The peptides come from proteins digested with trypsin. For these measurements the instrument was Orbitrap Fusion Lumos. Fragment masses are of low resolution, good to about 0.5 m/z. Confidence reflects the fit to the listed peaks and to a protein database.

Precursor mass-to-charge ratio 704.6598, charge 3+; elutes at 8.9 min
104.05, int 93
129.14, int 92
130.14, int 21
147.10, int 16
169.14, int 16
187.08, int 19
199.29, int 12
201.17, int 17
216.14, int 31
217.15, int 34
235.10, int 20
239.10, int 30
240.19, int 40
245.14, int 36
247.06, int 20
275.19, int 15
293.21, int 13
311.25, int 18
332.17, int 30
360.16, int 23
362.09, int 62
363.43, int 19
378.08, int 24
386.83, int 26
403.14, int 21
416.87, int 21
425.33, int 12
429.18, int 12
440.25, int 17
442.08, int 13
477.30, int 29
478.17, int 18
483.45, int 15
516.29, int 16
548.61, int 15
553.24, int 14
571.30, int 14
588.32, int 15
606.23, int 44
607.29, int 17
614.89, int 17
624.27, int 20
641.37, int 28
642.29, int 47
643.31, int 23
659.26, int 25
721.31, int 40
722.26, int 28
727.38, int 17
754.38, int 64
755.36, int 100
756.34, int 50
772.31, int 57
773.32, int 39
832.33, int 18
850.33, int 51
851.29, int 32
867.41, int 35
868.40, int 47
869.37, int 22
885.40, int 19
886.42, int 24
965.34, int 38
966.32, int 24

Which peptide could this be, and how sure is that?
QKAEMALLMMDEDEDSKK (secure, 99%)

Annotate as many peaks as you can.
imm(M) 104.05, b2^2 129.14, y1 147.10, b2-18 or y4^2 239.10, y2 275.19, y3 362.09, b7^2 386.83, a4 429.18, y4 477.30, y9^2 548.61, b5 or y5-18 588.32, y5 606.23, y5+i 607.29, b6 659.26, y6 721.31, y12^2 727.38, b7-17 755.36, b7-17+i 756.34, b7 772.31, y7-18 832.33, y7 850.33, y7+i 851.29, b8-17 868.40, b8-17+i 869.37, b8 885.40, y8 965.34, y8+i 966.32

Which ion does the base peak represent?
Peak at m/z 755.36, assigned b7-17: the first 7 residues (QKAEMAL), charge 1+ after loss of ammonia.